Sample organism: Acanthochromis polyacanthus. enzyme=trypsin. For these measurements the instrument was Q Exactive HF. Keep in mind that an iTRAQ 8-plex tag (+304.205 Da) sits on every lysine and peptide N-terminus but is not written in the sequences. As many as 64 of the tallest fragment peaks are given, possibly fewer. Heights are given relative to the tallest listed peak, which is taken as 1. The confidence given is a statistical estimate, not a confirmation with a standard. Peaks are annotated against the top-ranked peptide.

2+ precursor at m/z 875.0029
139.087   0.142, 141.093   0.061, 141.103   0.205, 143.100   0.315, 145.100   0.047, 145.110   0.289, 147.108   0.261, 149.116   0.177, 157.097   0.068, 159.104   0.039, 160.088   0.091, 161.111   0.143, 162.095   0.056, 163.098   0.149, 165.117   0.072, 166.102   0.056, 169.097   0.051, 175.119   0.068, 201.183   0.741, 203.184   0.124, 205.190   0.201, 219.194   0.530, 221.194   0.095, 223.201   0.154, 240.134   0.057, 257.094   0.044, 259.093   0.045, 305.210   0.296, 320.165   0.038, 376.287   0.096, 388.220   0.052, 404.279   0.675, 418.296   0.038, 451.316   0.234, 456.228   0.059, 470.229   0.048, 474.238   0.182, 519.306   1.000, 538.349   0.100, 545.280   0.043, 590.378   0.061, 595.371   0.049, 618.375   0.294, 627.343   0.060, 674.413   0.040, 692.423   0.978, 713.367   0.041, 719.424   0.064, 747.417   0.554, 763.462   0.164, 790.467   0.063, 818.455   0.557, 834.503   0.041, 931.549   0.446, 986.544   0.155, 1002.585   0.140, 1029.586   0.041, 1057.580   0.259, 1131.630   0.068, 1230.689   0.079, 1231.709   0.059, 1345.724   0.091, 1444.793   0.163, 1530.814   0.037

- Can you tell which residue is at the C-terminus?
  Lysine, symbol K.

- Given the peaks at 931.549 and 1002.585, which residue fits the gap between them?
  The residue matching the gap of 71.036 is alanine (A), residue mass 71.037.

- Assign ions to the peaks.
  [(519.306, "b2"), (692.423, "y4"), (404.279, "b1"), (818.455, "b5"), (747.417, "b4"), (931.549, "y7"), (305.210, "intact tag"), (618.375, "b3"), (1057.580, "b8"), (451.316, "y1"), (141.103, "int(AP-CO)"), (763.462, "y5"), (986.544, "b7"), (1002.585, "y8"), (538.349, "y2"), (376.287, "a1"), (1345.724, "y11"), (1230.689, "y10"), (1131.630, "y9"), (719.424, "a4"), (590.378, "a3"), (240.134, "int(APA)"), (169.097, "int(AP)"), (595.371, "y3"), (1029.586, "a8"), (834.503, "y6"), (674.413, "y4-H2O")]

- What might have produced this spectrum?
  1. VDVEAPAAPGSK (prob. 99%)

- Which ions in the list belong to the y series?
  y1, y2, y3, y4, y5, y6, y7, y8, y9, y10 and y11.

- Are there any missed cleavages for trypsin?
  No missed cleavages.